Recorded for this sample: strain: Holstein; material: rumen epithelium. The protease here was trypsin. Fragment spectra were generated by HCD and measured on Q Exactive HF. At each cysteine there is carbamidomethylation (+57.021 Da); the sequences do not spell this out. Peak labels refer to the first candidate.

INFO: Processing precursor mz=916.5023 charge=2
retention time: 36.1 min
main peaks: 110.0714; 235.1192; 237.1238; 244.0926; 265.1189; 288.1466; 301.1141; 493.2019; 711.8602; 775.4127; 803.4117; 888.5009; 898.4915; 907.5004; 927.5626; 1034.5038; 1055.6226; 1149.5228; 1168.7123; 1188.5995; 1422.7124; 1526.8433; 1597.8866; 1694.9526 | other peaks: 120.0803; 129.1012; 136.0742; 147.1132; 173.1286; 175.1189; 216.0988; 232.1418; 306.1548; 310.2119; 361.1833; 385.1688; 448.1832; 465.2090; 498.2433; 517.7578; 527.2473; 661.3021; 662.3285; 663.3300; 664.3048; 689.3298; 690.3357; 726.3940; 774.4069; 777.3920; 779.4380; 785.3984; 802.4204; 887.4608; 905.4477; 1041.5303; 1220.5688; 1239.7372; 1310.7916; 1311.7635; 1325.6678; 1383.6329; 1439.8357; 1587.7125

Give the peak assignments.
y1 at 175.1189, y8 at 927.5626, y9 at 1055.6226, y10 at 1168.7123, y11 at 1239.7372, y12 at 1310.7916, y13 at 1439.8357, y14 at 1526.8433, y15 at 1597.8866, y16 at 1694.9526, b2 at 235.1192, b3 at 306.1548, b7 at 664.3048, b8 at 777.3920, b9 at 905.4477, b3-H2O at 288.1466, parent-H2O++ at 907.5004, int(PASE) at 385.1688, int(PASEAA) at 527.2473, immonium H at 110.0714

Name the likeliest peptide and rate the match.
HPASEAAIQPLTQVTLR
Certainty: secure, 99%
Other contenders: none found

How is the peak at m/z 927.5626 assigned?
The peak at m/z 927.5626 comes from y8, that is, the last 8 residues (PLTQVTLR), charge 1+.

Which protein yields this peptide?
Inactive tyrosine-protein kinase 7 (PTK7, A0AAA9SE56), residues 139 to 155.

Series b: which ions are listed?
b2, b3, b7, b8 and b9.